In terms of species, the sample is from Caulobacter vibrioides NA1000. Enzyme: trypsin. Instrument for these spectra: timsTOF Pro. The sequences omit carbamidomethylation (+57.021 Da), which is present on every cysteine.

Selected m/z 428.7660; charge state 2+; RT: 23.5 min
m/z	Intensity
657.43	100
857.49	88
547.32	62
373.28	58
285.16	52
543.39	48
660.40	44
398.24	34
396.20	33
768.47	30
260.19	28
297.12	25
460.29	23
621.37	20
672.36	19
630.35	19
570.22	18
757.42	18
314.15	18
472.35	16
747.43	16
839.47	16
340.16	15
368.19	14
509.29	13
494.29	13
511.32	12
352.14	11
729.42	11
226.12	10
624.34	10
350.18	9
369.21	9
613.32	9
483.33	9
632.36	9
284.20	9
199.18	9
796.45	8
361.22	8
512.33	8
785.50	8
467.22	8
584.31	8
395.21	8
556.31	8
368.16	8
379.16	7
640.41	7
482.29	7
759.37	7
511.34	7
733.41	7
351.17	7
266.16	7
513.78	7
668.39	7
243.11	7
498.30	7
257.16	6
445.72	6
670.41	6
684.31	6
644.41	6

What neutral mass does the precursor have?
(m/z − 1.00728) × 2 = 855.517 Da.

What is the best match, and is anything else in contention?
{"AQNAVLLK": "99%"}

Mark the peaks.
- 260.19: y2
- 284.20: int. AVL
- 285.16: int. NAV
- 297.12: b3-NH3
- 314.15: b3
- 368.16: b4-NH3
- 373.28: y3
- 398.24: int. NAVL
- 472.35: y4
- 543.39: y5
- 640.41: y6-NH3
- 657.43: y6
- 768.47: y7-NH3